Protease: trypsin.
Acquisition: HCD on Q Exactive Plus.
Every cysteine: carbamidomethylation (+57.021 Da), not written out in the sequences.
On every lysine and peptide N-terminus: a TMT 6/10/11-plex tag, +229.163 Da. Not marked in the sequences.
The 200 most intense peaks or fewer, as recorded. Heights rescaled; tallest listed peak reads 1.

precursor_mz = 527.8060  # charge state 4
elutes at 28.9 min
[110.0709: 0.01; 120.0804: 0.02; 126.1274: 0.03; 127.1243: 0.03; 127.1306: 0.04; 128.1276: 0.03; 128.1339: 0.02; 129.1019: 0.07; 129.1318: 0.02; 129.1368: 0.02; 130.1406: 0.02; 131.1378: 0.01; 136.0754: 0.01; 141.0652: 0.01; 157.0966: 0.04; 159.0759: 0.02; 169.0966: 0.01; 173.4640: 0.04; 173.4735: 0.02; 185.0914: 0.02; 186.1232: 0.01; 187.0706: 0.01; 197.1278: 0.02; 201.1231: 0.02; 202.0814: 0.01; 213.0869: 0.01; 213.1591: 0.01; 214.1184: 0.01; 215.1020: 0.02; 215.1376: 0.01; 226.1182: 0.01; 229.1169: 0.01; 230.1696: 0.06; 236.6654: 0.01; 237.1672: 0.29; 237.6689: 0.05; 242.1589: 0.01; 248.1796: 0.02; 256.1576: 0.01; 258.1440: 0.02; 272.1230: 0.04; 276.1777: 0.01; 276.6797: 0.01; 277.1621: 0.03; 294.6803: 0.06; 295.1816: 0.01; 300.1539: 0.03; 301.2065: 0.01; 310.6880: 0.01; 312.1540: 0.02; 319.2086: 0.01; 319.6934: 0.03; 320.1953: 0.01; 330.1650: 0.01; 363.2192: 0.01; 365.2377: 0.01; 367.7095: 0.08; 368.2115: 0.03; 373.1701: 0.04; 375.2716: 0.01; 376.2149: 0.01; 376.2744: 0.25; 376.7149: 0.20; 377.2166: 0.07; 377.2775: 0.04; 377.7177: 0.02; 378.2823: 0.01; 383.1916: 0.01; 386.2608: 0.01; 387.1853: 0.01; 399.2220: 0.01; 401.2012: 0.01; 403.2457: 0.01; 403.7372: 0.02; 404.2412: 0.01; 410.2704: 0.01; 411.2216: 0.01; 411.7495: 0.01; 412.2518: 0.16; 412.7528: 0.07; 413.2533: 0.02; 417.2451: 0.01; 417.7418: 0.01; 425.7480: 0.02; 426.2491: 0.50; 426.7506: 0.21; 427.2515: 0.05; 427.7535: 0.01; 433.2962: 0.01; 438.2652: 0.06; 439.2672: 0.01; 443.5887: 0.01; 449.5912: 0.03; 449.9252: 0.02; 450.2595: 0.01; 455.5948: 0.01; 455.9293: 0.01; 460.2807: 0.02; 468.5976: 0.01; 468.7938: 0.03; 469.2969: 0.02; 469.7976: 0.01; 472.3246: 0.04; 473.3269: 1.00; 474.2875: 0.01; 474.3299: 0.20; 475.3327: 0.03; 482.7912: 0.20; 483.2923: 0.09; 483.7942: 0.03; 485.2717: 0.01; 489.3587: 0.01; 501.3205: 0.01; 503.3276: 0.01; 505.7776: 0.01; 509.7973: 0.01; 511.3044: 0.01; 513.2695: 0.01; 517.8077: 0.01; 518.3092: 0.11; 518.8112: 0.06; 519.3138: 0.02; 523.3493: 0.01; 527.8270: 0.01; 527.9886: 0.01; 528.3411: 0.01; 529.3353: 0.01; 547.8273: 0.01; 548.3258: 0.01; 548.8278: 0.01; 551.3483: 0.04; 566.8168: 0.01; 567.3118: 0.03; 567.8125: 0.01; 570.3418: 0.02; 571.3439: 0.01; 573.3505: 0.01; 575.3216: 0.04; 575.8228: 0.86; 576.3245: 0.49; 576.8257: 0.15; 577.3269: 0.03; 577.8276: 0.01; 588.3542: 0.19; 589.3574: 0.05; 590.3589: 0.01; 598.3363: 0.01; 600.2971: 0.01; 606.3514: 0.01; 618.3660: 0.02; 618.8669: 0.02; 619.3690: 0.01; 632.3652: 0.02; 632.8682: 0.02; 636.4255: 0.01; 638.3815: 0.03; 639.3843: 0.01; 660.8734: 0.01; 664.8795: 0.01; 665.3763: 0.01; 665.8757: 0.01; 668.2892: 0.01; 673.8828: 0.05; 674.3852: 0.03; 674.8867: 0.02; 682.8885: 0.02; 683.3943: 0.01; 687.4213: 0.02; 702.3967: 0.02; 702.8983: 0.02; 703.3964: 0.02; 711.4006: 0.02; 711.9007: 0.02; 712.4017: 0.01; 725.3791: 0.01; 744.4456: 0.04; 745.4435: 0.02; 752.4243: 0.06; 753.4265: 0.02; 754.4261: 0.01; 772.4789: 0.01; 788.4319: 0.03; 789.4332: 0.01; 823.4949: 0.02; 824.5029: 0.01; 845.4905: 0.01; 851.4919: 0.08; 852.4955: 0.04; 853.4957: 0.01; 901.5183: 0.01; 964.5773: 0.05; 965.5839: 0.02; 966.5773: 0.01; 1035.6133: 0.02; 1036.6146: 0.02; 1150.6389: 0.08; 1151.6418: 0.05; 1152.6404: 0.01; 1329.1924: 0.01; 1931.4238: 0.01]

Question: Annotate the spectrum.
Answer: 110.0709 imm. H; 126.1274 tag reporter; 127.1243 tag reporter; 127.1306 tag reporter; 128.1276 tag reporter; 128.1339 tag reporter; 129.1019 internal GV-28; 129.1318 tag reporter; 129.1368 tag reporter; 130.1406 tag reporter; 131.1378 tag reporter; 141.0652 internal TG-18; 157.0966 internal GV; 159.0759 internal TG; 185.0914 internal DP-28; 186.1232 internal NV-28; 187.0706 internal AD; 197.1278 internal IT-18; 201.1231 internal LS; 202.0814 internal SN; 213.0869 internal DP; 213.1591 internal VL; 214.1184 internal NV; 215.1020 internal VD; 215.1376 internal IT; 229.1169 internal DI; 230.1696 whole tag; 237.1672 y2^2; 237.6689 y2^2+i; 258.1440 internal TGV; 272.1230 internal GVD; 276.1777 b3^2; 294.6803 y3^2; 295.1816 y3^2+i; 300.1539 internal LAD; 301.2065 b1; 310.6880 b4-18^2; 312.1540 internal VDP; 319.6934 b4^2; 320.1953 b4^2+i; 330.1650 internal DIT; 367.7095 b5-18^2; 368.2115 b5-18^2+i; 373.1701 internal TGVD; 376.2744 y1; 376.7149 b5^2; 377.2166 b5^2+i; 377.2775 y1+i; 377.7177 b5^2+2i; 378.2823 y1+2i; 387.1853 internal DITG; 399.2220 internal VLAD; 401.2012 internal ADIT; 410.2704 a2; 417.2451 b6-18^2; 426.2491 b6^2; 426.7506 b6^2+i; 427.2515 b6^2+2i; 427.7535 b6^2+3i; 438.2652 b2; 439.2672 b2+i; 473.3269 y2; 474.3299 y2+i; 475.3327 y2+2i; 482.7912 b7^2; 483.2923 b7^2+i; 483.7942 b7^2+2i; 509.7973 b8-17^2; 518.3092 b8^2; 518.8112 b8^2+i; 519.3138 b8^2+2i; 523.3493 a3; 551.3483 b3; 566.8168 b9-18^2; 567.3118 b9-17^2; 567.8125 b9-17^2+i; 570.3418 y3-18; 571.3439 y3-18+i; 575.8228 b9^2; 576.3245 b9^2+i; 576.8257 b9^2+2i; 577.3269 b9^2+3i; 588.3542 y3; 589.3574 y3+i; 590.3589 y3+2i; 632.3652 b10^2; 632.8682 b10^2+i; 638.3815 b4; 639.3843 b4+i; 673.8828 b11-18^2; 674.3852 b11-18^2+i; 674.8867 b11-18^2+2i; 682.8885 b11^2; 683.3943 b11^2+i; 687.4213 y4; 702.3967 b12-18^2; 702.8983 b12-18^2+i; 703.3964 b12-18^2+2i; 711.4006 b12^2; 711.9007 b12^2+i; 712.4017 b12^2+2i; 744.4456 y5; 745.4435 y5+i; 752.4243 b5; 753.4265 b5+i; 754.4261 b5+2i; 823.4949 a6; 824.5029 a6+i; 845.4905 y6; 851.4919 b6; 852.4955 b6+i; 853.4957 b6+2i; 964.5773 b7; 965.5839 b7+i; 1035.6133 b8; 1036.6146 b8+i; 1150.6389 b9; 1151.6418 b9+i; 1152.6404 b9+2i

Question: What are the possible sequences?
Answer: AHLSNVLADITGVDPK (very strong)

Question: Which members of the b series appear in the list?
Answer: b1, b2, b3, b4, b5, b6, b7, b8, b9, b10, b11 and b12.

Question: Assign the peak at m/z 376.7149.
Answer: Identity of m/z 376.7149: b5^2 - the first 5 residues (AHLSN), charge 2+.

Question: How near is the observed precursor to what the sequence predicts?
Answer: Theory gives m/z 527.8084; the error is then -4.5 ppm.

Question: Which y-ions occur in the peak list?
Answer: y1, y2, y3, y4, y5 and y6.